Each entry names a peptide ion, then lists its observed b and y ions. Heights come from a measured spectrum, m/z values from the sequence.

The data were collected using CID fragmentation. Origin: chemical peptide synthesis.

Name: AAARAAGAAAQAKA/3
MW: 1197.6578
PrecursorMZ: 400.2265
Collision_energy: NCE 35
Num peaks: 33
143.081 7 b2
209.126 3 y4^2
218.150 4 y2
244.645 10 y5^2
256.651 6 b6^2
280.164 15 y6^2
285.161 5 b7^2
289.187 11 y3
315.682 5 y7^2
320.680 33 b8^2
344.193 5 y8^2
356.198 57 b9^2
370.220 100 b4
379.711 2 y9^2
391.717 19 b10^2
417.246 23 y4
441.257 3 b5
455.746 21 b11^2
488.283 42 y5
491.265 26 b12^2
493.281 3 y11^2
512.294 8 b6
528.799 82 y12^2
555.312 41 b13^2
559.320 25 y6
564.318 8 y13^2
569.315 12 b7
630.357 2 y7
640.353 25 b8
687.378 5 y8
711.390 13 b9
782.427 2 b10
981.522 3 b12

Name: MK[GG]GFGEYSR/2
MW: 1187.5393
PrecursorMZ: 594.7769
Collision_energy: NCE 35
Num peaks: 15
262.151 3 y2
374.186 22 b2
425.214 11 y3
431.207 6 b3
529.257 25 y8^2
554.257 3 y4
578.276 9 b4
611.278 19 y5
635.297 2 b5
758.347 11 y6
764.340 6 b6
815.368 100 y7
927.403 3 b7
1014.435 2 b8
1057.506 2 y8

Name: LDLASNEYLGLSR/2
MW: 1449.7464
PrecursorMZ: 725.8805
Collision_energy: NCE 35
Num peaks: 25
229.118 3 b2
262.151 22 y2
342.202 16 b3
375.235 10 y3
413.239 14 b4
432.257 74 y4
500.271 7 b5
519.764 2 y9^2
545.341 50 y5
555.283 3 y10^2
611.825 52 y11^2
614.314 7 b6
669.338 5 y12^2
708.404 91 y6
743.357 10 b7
837.446 31 y7
906.420 14 b8
951.489 41 y8
1019.504 28 b9
1038.521 100 y9
1076.526 7 b10
1109.559 45 y10
1189.610 21 b11
1222.643 5 y11
1276.642 5 b12

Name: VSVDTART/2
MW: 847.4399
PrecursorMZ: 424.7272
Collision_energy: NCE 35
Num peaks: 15
187.108 43 b2
276.167 5 y2
286.176 5 b3
331.677 27 y6^2
347.204 44 y3
365.198 28 b7^2
375.193 2 y7^2
401.203 16 b4
448.251 23 y4
502.251 5 b5
563.278 69 y5
573.288 2 b6
662.347 100 y6
729.389 10 b7
749.379 26 y7

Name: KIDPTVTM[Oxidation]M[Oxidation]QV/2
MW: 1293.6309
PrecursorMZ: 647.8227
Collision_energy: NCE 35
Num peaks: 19
242.186 5 b2
246.145 2 y2
278.160 2 b5^2
357.213 73 b3
393.180 54 y3
454.266 2 b4
525.254 17 b9^2
540.216 29 y4
555.314 22 b5
589.283 92 b10^2
641.263 68 y5
654.382 89 b6
740.332 22 y6
755.430 25 b7
841.379 2 y7
902.465 19 b8
938.432 100 y8
1049.501 11 b9
1053.459 18 y9

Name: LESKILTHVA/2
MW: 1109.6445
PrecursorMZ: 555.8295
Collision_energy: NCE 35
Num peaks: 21
189.123 3 y2
243.134 21 b2
286.176 5 b5^2
326.182 8 y3
327.203 3 y6^2
330.166 5 b3
427.230 21 y4
434.766 66 y8^2
458.261 6 b4
461.771 64 b8^2
499.287 21 y9^2
511.306 100 b9^2
540.314 14 y5
571.345 9 b5
653.398 16 y6
684.429 16 b6
781.493 5 y7
785.477 9 b7
868.525 26 y8
922.536 19 b8
997.568 5 y9

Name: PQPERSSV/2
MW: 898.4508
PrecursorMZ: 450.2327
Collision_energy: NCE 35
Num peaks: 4
226.119 41 b2
337.677 1 y6^2
391.693 2 b7^2
674.347 100 y6

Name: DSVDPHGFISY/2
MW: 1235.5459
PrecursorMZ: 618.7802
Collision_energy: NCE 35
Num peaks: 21
182.081 11 y1
203.066 5 b2
269.113 56 y2
302.135 6 b3
382.197 6 y3
417.162 22 b4
484.727 2 b9^2
514.214 5 b5
517.751 62 y9^2
528.243 27 b10^2
561.267 5 y10^2
586.287 2 y5
651.273 4 b6
708.295 1 b7
723.346 4 y6
820.399 60 y7
855.363 14 b8
935.426 59 y8
968.447 100 b9
1034.494 9 y9
1055.479 35 b10

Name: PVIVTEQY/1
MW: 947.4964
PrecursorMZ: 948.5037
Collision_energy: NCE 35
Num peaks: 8
310.213 28 b3
409.281 41 b4
439.182 3 y3
510.329 27 b5
540.230 16 y4
639.298 75 y5
752.383 12 y6
767.430 100 b7

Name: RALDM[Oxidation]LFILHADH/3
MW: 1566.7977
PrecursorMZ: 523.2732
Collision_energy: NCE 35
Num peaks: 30
156.077 6 y1
228.146 3 b2
240.104 12 y4^2
271.104 9 y2
296.646 28 y5^2
302.150 12 b5^2
341.230 9 b3
342.141 31 y3
353.188 16 y6^2
358.692 12 b6^2
426.722 19 y7^2
432.226 25 b7^2
456.257 47 b4
479.200 100 y4
483.264 19 y8^2
488.768 31 b8^2
545.310 6 b9^2
556.781 19 y9^2
592.284 94 y5
603.292 47 b5
614.295 31 y10^2
649.358 91 b11^2
670.837 25 y11^2
705.368 72 y6
706.356 78 y12^2
716.376 81 b6
852.436 25 y7
863.444 44 b7
976.528 25 b8
1089.613 6 b9